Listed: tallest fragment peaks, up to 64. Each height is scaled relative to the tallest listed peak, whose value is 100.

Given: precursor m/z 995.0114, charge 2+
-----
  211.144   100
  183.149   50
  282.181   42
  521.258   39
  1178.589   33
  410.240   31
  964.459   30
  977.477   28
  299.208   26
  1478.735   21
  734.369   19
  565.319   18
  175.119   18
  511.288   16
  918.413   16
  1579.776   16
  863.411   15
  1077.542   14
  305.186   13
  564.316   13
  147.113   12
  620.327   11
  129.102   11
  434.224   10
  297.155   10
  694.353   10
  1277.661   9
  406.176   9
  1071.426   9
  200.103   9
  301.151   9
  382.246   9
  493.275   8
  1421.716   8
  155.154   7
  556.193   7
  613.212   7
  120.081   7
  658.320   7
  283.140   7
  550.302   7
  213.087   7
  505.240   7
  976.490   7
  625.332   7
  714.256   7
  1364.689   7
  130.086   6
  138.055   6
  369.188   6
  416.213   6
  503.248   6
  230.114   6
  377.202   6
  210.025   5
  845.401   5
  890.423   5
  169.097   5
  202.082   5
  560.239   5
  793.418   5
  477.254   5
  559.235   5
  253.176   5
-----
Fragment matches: y1 = 147.113, y3 = 305.186, y4 = 434.224, y5 = 521.258, y6 = 620.327, y7 = 734.369, y8 = 863.411, y9 = 964.459, y10 = 1077.542, y11 = 1178.589, y12 = 1277.661, y13 = 1364.689, y14 = 1421.716, y15 = 1478.735, y16 = 1579.776, b2 = 211.144, b3 = 282.181, b4 = 410.240, b5 = 511.288, b7 = 625.332, y1-H2O = 129.102, y1-NH3 = 130.086, y4-H2O = 416.213, y5-H2O = 503.248, y8-H2O = 845.401, b5-H2O = 493.275, b6-H2O = 550.302, b8-H2O = 694.353, b9-H2O = 793.418, a2 = 183.149, a4 = 382.246, int AQ = 200.103, int GGS = 202.082, int QT = 230.114, int AQT-H2O = 283.140, int AQT = 301.151
Peptide candidates:
1) [+26.0157]-IAAQTGGSVTLTENVSEGTK: fairly high
Calculated mass: 1988.0062 Da; Precursor mass error: +1.0 ppm; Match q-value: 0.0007; Precursor neutral mass: 1988.008 Da; Order not shown by the fragments: I1-A2, G18-T19

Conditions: The sample was taken from Treponema denticola ATCC 35405. Recorded for this sample: strain: ATCC 35405. Cleavage enzyme: trypsin. The instrument was Q Exactive.